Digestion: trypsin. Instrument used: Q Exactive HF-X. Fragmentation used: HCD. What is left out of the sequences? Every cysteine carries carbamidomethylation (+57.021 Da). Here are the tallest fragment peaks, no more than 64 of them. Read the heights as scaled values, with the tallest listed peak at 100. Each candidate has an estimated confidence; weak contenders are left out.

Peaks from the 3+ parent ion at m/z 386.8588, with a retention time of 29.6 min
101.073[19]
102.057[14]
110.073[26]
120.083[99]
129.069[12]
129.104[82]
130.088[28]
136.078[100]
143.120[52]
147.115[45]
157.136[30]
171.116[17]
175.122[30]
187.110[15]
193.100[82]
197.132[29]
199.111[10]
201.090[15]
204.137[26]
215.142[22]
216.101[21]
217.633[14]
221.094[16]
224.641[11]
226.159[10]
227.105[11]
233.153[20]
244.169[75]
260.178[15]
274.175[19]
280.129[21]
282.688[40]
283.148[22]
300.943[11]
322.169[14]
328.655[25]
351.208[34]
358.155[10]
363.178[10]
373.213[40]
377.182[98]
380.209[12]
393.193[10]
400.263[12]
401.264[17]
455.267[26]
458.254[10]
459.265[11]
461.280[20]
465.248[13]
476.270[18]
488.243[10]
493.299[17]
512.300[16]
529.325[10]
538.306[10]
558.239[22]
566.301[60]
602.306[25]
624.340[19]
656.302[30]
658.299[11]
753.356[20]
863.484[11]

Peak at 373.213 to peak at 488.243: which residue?
The two peaks differ by 115.030; this matches aspartate (D), residue mass 115.027.

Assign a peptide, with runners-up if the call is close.
GYHAEIDPEK
Chance of being right: 0.98

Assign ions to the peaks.
102.06: imm(E)
110.07: imm(H)
129.10: y1-H2O
130.09: y1-NH3
136.08: imm(Y)
147.12: y1
187.11: y3++
193.10: a2
221.09: b2
358.16: b3
373.21: y3
488.24: y4
558.24: b5

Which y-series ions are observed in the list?
y1, y3 and y4.

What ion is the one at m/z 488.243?
The annotation at m/z 488.243 is y4, which stands for the last 4 residues (DPEK), charge 1+.